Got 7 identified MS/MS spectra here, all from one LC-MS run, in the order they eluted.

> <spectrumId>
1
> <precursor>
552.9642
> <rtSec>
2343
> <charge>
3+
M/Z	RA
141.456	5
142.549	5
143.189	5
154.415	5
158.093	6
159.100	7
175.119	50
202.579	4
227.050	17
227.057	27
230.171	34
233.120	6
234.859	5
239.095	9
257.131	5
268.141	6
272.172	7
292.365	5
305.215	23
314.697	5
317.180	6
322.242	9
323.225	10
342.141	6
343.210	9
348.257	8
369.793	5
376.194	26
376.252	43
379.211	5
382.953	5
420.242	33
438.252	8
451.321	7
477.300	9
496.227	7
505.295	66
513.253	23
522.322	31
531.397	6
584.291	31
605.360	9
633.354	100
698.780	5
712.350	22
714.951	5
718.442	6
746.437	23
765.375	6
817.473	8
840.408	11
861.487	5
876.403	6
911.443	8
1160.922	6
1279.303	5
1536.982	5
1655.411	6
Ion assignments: y1+ at 175.119 | y3+ at 376.194 | y4+ at 513.253 | y4++ at 257.131 | y5+ at 584.291 | y6+ at 712.350 | y7+ at 840.408 | y8+ at 911.443 | b1+ at 376.252 | b2+ at 505.295 | b3+ at 633.354 | b4+ at 746.437 | b5+ at 817.473 | y1-NH3+ at 158.093 | y4-NH3+ at 496.227 | a1+ at 348.257 | a2+ at 477.300 | a3+ at 605.360 | a4+ at 718.442 | intact tag at 305.215
ID: [TMTpro]-AEQLAQQAHSNR
P(correct): 0.99

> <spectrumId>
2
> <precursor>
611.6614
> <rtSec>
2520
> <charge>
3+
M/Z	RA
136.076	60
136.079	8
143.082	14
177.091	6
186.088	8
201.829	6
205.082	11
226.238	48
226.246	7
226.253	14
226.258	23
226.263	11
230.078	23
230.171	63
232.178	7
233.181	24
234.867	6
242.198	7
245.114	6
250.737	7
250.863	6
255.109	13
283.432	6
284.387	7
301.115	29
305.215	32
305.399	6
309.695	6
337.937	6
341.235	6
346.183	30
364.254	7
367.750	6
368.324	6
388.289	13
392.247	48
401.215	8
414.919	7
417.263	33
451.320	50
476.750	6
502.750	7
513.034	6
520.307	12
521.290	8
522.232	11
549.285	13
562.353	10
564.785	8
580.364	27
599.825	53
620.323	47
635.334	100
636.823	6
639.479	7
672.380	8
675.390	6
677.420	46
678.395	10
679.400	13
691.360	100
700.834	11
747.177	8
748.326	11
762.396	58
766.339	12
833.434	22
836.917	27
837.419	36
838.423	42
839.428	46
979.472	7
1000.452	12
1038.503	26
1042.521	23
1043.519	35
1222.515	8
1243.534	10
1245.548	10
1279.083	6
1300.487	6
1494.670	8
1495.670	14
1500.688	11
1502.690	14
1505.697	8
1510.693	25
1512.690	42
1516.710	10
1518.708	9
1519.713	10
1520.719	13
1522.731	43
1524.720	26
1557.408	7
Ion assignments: y1+ at 451.320 | y2+ at 580.364 | y3+ at 677.420 | y4++ at 417.263 | y7++ at 599.825 | b1+ at 392.247 | b2+ at 520.307 | b3+ at 635.334 | b6+ at 1000.452 | y2-H2O+ at 562.353 | a1+ at 364.254 | int YSDR at 522.232 | Y immonium at 136.076 | intact tag at 305.215
ID: [TMTpro]-SQDYSDRPEK[TMTpro]
P(correct): 0.99

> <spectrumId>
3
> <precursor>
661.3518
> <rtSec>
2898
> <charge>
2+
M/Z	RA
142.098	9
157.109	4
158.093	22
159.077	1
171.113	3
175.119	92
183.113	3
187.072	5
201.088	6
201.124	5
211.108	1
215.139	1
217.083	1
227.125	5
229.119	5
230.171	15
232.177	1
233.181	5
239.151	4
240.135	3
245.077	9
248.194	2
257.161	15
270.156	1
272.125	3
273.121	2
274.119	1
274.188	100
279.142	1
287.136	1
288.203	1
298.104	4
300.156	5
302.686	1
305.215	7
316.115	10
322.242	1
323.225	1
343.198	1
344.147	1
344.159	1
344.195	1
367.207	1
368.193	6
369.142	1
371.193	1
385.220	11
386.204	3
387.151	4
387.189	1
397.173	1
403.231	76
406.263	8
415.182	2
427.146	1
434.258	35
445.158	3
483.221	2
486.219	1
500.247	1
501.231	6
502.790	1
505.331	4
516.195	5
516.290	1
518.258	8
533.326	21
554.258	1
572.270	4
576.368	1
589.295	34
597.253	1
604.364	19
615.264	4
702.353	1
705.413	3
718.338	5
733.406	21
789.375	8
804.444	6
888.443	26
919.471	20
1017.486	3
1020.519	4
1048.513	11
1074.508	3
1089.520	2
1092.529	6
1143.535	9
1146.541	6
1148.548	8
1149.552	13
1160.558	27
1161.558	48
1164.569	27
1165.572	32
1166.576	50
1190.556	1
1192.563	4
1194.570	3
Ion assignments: y1+ at 175.119 | y2+ at 274.188 | y3+ at 403.231 | y4+ at 518.258 | y5+ at 589.295 | y6+ at 718.338 | y7+ at 789.375 | y8+ at 888.443 | b1+ at 434.258 | b2+ at 533.326 | b3+ at 604.364 | b4+ at 733.406 | b5+ at 804.444 | b6+ at 919.471 | b7+ at 1048.513 | y1-H2O+ at 157.109 | y1-NH3+ at 158.093 | y2-NH3+ at 257.161 | y3-H2O+ at 385.220 | y3-NH3+ at 386.204 | y4-H2O+ at 500.247 | y4-NH3+ at 501.231 | y5-NH3+ at 572.270 | a1+ at 406.263 | a2+ at 505.331 | a3+ at 576.368 | a4+ at 705.413 | a7+ at 1020.519 | int AD-CO at 159.077 | int VA at 171.113 | int AD at 187.072 | int AE at 201.088 | int EV-CO at 201.124 | int EV-H2O at 211.108 | int DE-CO at 217.083 | int EV at 229.119 | int DE at 245.077 | int AEA at 272.125 | int EAD-H2O at 298.104 | int VAE at 300.156 | int EAD at 316.115 | int DEV at 344.147 | int VAEA at 371.193 | int AEAD at 387.151 | int ADEV at 415.182 | int EADE at 445.158 | intact tag at 305.215
ID: [TMTpro]-EVAEADEVR
P(correct): 0.99

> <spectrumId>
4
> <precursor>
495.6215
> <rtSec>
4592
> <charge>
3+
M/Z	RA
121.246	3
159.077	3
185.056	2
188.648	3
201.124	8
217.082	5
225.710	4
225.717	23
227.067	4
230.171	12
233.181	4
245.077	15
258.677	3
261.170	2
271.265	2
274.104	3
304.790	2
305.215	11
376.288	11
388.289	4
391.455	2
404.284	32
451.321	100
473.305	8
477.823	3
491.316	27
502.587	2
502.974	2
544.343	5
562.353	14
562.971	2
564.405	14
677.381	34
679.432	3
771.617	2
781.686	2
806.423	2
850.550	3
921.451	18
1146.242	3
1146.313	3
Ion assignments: y1+ at 451.321 | y2+ at 564.405 | y3+ at 679.432 | b1+ at 404.284 | b2+ at 491.316 | b3+ at 562.353 | b4+ at 677.381 | b5+ at 806.423 | b6+ at 921.451 | b2-H2O+ at 473.305 | b3-H2O+ at 544.343 | a1+ at 376.288 | int SA at 159.077 | int DE-CO at 217.082 | int DE-H2O at 227.067 | int DE at 245.077 | int SAD at 274.104 | intact tag at 305.215
ID: [TMTpro]-VSADEDLK[TMTpro]
P(correct): 0.99

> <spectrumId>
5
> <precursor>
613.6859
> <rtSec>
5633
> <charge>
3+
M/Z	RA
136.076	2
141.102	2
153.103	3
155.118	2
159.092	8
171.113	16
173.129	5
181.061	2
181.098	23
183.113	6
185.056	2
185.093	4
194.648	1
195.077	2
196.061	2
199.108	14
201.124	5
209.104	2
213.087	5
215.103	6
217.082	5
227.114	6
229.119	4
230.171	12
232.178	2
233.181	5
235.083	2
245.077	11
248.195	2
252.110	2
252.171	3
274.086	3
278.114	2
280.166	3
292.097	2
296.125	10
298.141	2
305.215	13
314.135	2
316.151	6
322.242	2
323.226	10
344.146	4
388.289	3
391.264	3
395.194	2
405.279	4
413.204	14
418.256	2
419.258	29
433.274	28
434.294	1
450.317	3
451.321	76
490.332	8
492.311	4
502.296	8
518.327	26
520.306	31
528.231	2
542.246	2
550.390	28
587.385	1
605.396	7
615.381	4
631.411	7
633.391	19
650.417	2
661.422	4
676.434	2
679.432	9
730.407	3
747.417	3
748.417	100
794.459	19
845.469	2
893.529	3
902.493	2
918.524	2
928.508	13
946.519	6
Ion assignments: y1+ at 451.321 | y2+ at 550.390 | y3+ at 679.432 | y4+ at 794.459 | y5+ at 893.529 | b1+ at 433.274 | b2+ at 520.306 | b3+ at 633.391 | b4+ at 748.417 | b5+ at 845.469 | b6+ at 946.519 | y1-NH3+ at 434.294 | y3-H2O+ at 661.422 | b2-H2O+ at 502.296 | b3-H2O+ at 615.381 | b4-H2O+ at 730.407 | b6-H2O+ at 928.508 | a1+ at 405.279 | a2+ at 492.311 | a3+ at 605.396 | a6+ at 918.524 | int PT-CO at 171.113 | int SL-CO at 173.129 | int PT-H2O at 181.098 | int SL-H2O at 183.113 | int DP-CO at 185.093 | int PT at 199.108 | int SL at 201.124 | int DP at 213.087 | int VD at 215.103 | int DE-CO at 217.082 | int LD at 229.119 | int DE at 245.077 | int DPT-H2O at 296.125 | int SLD-H2O at 298.141 | int DPT at 314.135 | int SLD at 316.151 | int VDE at 344.146 | int SLDP at 413.204 | int PTVDE at 542.246 | intact tag at 305.215
ID: [TMTpro]-QSLDPTVDEVK[TMTpro]
P(correct): 0.99

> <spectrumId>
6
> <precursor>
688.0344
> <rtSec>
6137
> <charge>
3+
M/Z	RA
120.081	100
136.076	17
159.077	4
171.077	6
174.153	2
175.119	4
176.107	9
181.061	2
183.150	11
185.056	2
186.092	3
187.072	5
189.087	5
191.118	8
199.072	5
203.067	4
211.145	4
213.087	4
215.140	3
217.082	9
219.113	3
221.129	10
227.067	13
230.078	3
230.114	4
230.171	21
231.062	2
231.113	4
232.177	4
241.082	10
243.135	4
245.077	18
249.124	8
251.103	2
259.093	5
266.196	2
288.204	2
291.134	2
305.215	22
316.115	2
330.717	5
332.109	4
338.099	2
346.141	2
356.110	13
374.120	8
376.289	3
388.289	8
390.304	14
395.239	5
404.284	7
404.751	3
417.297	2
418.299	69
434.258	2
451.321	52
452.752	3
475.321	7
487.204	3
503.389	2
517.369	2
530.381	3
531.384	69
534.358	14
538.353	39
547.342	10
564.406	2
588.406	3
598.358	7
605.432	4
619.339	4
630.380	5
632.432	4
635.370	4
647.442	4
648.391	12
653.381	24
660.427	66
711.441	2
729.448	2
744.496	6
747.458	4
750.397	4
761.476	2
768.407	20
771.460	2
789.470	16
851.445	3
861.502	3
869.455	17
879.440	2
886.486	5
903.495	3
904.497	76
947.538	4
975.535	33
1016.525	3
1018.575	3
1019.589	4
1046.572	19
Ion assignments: y1+ at 451.321 | y2+ at 538.353 | y3+ at 653.381 | y4+ at 768.407 | y5+ at 869.455 | y6+ at 1016.525 | b1+ at 418.299 | b2+ at 531.384 | b3+ at 660.427 | b4+ at 789.470 | b5+ at 904.497 | b6+ at 975.535 | b7+ at 1046.572 | y3-H2O+ at 635.370 | y4-H2O+ at 750.397 | y5-H2O+ at 851.445 | b4-H2O+ at 771.460 | b5-H2O+ at 886.486 | a1+ at 390.304 | a2+ at 503.389 | a3+ at 632.432 | a4+ at 761.476 | a6+ at 947.538 | a7+ at 1018.575 | int DA-CO at 159.077 | int DS-H2O at 185.056 | int DA at 187.072 | int TD-CO at 189.087 | int AF-CO at 191.118 | int TD-H2O at 199.072 | int DS at 203.067 | int LE-CO at 215.140 | int TD at 217.082 | int AF at 219.113 | int FT-CO at 221.129 | int ED-H2O at 227.067 | int DD at 231.062 | int FT-H2O at 231.113 | int EE-H2O at 241.082 | int LE at 243.135 | int ED at 245.077 | int FT at 249.124 | int EE at 259.093 | int EDA at 316.115 | int TDD at 332.109 | int EED-H2O at 356.110 | int EED at 374.120 | int LEED at 487.204 | F immonium at 120.081 | intact tag at 305.215
ID: [TMTpro]-LLEEDAAFTDDSK[TMTpro]
P(correct): 0.99

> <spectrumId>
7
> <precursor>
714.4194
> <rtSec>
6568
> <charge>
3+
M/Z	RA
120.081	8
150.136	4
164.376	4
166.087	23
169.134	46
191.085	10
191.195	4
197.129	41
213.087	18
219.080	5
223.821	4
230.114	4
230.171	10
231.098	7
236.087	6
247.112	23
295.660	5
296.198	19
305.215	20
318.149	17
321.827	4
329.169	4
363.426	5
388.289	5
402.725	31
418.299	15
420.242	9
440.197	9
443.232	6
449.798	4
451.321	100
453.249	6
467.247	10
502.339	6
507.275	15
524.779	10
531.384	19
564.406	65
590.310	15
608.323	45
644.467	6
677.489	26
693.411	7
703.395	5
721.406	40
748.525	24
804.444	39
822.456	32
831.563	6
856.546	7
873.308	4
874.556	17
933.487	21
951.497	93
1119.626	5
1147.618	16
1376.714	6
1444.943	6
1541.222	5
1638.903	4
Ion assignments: y1+ at 451.321 | y2+ at 564.406 | y3+ at 677.489 | y4+ at 748.525 | b1+ at 420.242 | b2+ at 507.275 | b3+ at 608.323 | b4+ at 721.406 | b5+ at 822.456 | b6+ at 951.497 | b8+ at 1147.618 | y5-CH4SO+ at 831.563 | b3-H2O+ at 590.310 | b4-H2O+ at 703.395 | b5-H2O+ at 804.444 | b6-H2O+ at 933.487 | a4+ at 693.411 | a8+ at 1119.626 | int PV-CO at 169.134 | int M[Oxidation]A-CO at 191.085 | int PV at 197.129 | int TE-H2O at 213.087 | int M[Oxidation]A at 219.080 | int TE at 231.098 | int VM[Oxidation] at 247.112 | int PVV at 296.198 | int VM[Oxidation]A at 318.149 | int PVVM[Oxidation] at 443.232 | intact tag at 305.215
ID: [TMTpro]-DSTLTEPVVM[Oxidation]ALLK[TMTpro]
P(correct): 0.99

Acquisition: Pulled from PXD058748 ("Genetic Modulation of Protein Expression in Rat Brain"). Source organism: Rattus norvegicus. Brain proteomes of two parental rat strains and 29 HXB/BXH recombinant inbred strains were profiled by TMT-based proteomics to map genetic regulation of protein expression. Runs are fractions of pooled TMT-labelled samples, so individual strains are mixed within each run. Experimental condition: material: whole brain. The protease used was trypsin. Which instrument and fragmentation? Orbitrap Fusion and HCD.